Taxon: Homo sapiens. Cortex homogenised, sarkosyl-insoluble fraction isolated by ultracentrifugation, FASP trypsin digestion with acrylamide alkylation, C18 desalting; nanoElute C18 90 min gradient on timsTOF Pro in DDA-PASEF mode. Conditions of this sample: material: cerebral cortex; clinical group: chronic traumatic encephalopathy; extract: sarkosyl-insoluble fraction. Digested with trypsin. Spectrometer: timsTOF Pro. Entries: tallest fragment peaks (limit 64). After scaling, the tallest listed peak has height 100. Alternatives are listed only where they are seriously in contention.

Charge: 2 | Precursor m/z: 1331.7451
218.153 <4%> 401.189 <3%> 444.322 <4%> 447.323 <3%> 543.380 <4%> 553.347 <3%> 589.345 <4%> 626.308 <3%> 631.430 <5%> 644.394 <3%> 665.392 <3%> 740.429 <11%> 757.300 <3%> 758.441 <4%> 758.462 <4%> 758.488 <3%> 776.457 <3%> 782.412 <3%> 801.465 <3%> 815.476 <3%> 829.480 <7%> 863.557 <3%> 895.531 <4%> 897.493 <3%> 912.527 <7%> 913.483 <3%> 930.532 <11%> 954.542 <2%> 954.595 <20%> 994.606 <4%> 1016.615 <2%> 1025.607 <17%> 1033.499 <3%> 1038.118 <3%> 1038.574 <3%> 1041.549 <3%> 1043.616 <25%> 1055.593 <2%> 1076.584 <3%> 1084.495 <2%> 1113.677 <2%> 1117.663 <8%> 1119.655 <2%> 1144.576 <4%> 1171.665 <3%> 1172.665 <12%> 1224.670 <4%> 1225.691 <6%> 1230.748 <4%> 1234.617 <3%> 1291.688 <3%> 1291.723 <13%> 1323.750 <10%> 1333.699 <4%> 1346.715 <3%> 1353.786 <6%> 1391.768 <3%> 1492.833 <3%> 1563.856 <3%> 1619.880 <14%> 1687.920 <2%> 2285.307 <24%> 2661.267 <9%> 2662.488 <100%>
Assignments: 218.153 [y2], 444.322 [y4], 543.380 [y5], 740.429 [b7-H2O], 758.441 [b7], 758.488 [y7], 829.480 [b8], 912.527 [b9-H2O], 930.532 [b9], 954.595 [y9], 1025.607 [b10-H2O], 1043.616 [b10], 1117.663 [y10], 1171.665 [b12], 1224.670 [y23 2+], 1291.723 [y11], 1353.786 [b14-H2O], 1619.880 [y15], 2285.307 [y22], 2662.488 [precursor]
Putative peptide: ITYPLGLATLGATVC(pam)YPVQSVIIAK
Assignment confidence: confident
Mods: propionamide on C15; Formula: C124H204N28O34S; Calculated mass: 2661.4815 Da; Explained intensity: 64%; Cleavages seen: 14 of 24; Protein's organism: Homo sapiens; Observed mass: 2661.476 Da; Order not shown by the fragments: I1-T2, P4-L7, G11-A12, T13-V14, P17-V18, Q19-S20, A24-K25